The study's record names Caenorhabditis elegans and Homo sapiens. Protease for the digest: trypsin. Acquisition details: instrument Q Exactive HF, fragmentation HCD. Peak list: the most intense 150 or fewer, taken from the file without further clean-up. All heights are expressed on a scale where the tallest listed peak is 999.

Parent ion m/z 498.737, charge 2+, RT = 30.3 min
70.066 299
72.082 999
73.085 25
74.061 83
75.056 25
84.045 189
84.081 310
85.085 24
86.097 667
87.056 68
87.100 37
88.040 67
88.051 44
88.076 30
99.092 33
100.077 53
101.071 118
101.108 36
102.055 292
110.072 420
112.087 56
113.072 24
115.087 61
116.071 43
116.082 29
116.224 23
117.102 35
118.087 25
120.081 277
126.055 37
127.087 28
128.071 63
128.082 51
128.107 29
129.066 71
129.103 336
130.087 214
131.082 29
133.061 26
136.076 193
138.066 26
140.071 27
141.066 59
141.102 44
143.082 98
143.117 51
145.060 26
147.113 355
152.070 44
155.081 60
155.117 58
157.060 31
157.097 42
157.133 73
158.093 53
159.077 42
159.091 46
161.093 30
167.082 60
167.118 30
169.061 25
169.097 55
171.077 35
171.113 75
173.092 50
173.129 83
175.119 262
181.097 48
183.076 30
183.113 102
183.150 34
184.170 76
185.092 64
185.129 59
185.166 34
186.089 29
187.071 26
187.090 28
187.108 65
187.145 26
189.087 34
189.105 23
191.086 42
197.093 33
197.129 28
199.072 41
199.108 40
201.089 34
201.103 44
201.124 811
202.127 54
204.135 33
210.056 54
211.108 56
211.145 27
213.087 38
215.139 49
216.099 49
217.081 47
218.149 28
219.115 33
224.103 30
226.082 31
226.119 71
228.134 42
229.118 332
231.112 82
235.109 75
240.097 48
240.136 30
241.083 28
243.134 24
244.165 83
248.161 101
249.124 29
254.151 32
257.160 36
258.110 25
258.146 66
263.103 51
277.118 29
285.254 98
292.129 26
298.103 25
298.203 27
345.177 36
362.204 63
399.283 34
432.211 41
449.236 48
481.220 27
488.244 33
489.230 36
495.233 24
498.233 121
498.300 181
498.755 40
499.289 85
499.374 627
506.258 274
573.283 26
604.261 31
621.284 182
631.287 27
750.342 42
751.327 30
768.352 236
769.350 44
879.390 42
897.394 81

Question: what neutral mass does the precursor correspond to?
995.459 Da. Working: subtract the proton mass 1.00728 from the m/z, then multiply by 2.

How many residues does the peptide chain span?
Residue count: 9.

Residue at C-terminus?
Lysine (K).

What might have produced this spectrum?
VEFDGSNTK - almost certain, 99%

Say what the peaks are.
Imm-V at 72.082 | Imm-V isotope at 73.085 | Imm-T at 74.061 | Imm-E-H2O at 84.045 | Imm-K-NH3 at 84.081 | Imm-K-NH3 isotope at 85.085 | Imm-N at 87.056 | Imm-D at 88.040 | Imm-K at 101.108 | Imm-E at 102.055 | Imm-F at 120.081 | y1-H2O at 129.103 | y1-NH3 at 130.087 | y1 at 147.113 | a2 at 201.124 | a2 isotope at 202.127 | b2-H2O at 211.108 | b2 at 229.118 | y2 at 248.161 | y3-NH3 at 345.177 | y3 at 362.204 | y4-NH3 at 432.211 | y4 at 449.236 | y5-H2O at 488.244 | y5-NH3 at 489.230 | y5 at 506.258 | y6-NH3 at 604.261 | y6 at 621.284 | y7-H2O at 750.342 | y7-NH3 at 751.327 | y7 at 768.352 | y7 isotope at 769.350 | y8-H2O at 879.390 | y8 at 897.394

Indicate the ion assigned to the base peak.
m/z 72.082 represents Imm-V, namely the immonium ion of valine.

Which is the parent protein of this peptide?
Small ribosomal subunit protein mS35 mitochondrial conserved domain-containing protein (mrps-35, Q9NEI6, Caenorhabditis elegans), residues 293 to 301.

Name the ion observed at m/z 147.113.
The peak at m/z 147.113 is the ion y1, which here means the last residue (K), charge 1+.